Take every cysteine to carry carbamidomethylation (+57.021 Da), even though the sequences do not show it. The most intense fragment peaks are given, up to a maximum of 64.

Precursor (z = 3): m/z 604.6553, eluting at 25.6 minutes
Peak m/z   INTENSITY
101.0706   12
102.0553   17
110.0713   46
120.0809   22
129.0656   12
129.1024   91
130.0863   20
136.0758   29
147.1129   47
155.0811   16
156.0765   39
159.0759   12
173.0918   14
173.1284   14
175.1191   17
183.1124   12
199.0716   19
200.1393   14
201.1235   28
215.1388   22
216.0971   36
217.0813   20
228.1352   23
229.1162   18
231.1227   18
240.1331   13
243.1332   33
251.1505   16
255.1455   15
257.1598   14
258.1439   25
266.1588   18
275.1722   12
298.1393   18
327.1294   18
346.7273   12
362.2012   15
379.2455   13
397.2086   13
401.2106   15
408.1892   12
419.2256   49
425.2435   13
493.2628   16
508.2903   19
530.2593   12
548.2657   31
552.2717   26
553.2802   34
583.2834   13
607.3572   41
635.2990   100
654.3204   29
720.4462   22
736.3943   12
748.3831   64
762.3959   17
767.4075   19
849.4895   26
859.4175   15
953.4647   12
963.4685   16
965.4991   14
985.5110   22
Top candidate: HKLEVLESQLSEGSQK
Conf.: very strong, 99%
Error: +0.9 ppm | Backbone bonds with an ion: 13 of 15 | Precursor neutral mass: 1810.944 Da
Annotated peaks: 101.07 imm(Q), 102.06 imm(E), 110.07 imm(H), 129.10 y1-H2O, 130.09 y1-NH3, 147.11 y1, 173.09 y3-NH3++, 173.13 int(LS-CO), 183.11 int(LS-H2O), 199.07 int(ES-H2O), 201.12 int(LS), 215.14 int(LE-CO), 216.10 int(SQ), 217.08 int(ES), 229.12 int(EV), 243.13 int(LE), 257.16 y2-H2O, 258.14 y2-NH3, 266.16 b2, 275.17 y2, 362.20 y3, 379.25 b3, 401.21 y4-H2O, 419.23 y4, 425.24 b7++, 508.29 b4, 530.26 y5-H2O, 548.27 y5, 607.36 b5, 635.30 y6, 720.45 b6, 748.38 y7, 849.49 b7, 859.42 y8-NH3, 963.47 y9

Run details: Conditions of this sample: run type: standard. Fragmentation type: HCD. Origin: chemical peptide synthesis.